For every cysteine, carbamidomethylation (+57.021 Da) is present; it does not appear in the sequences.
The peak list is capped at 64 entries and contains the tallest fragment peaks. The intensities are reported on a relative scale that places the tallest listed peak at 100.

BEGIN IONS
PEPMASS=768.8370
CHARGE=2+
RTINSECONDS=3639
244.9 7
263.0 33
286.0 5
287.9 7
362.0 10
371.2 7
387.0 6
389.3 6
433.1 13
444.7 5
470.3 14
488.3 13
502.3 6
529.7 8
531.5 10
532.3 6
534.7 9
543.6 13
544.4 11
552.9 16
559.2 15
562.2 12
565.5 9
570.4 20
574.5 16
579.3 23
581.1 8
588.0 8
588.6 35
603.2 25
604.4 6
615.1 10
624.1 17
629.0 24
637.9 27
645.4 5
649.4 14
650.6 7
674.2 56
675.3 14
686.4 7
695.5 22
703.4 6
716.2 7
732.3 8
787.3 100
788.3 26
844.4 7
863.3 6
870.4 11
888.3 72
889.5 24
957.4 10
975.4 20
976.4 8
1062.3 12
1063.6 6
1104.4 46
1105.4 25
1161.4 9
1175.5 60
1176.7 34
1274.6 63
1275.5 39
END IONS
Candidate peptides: {"ARDSEDITSEAVDE": "very strong"}
PTMs: none
Molecular formula: C60H97N17O30
Calculated monoisotopic mass: 1535.6587 Da
Share of listed intensity explained: 63%
Bond coverage: 9 of 13
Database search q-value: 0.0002
Source protein: Actin-depolymerizing factor gmf1 (gmf1, O13808)
Protein positions: 125-138
Order not fixed by the main ion series: A1-E5
Ions assigned:
263.0 → y2 +DE
362.0 → y3 +V
433.1 → y4 +A
562.2 → y5 +E
863.3 → y8 +ITS
559.2 → b5
674.2 → b6 +D
787.3 → b7 +I
888.3 → b8 +T
444.7 → b8++
975.4 → b9 +S
488.3 → b9++
1104.4 → b10 +E
552.9 → b10++
1175.5 → b11 +A
1274.6 → b12 +V
637.9 → b12++
695.5 → b13++ +D
732.3 → y7-H2O
957.4 → b9-H2O
675.3 → b6 M+1
788.3 → b7 M+1
889.5 → b8 M+1
976.4 → b9 M+1
1105.4 → b10 M+1
1275.5 → b12 M+1

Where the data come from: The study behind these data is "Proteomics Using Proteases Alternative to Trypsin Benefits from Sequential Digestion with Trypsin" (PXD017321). The sample comes from Schizosaccharomyces pombe OY26. Recorded for this sample: strain: oy26; material: whole cell lysate; extract: in-gel digest with GluC. Enzymatic digestion was performed using Glu-C. The measurements used LTQ Orbitrap Elite as the mass spectrometer and CID for fragmentation. Fragments were measured at unit resolution, so match them within 0.5 m/z.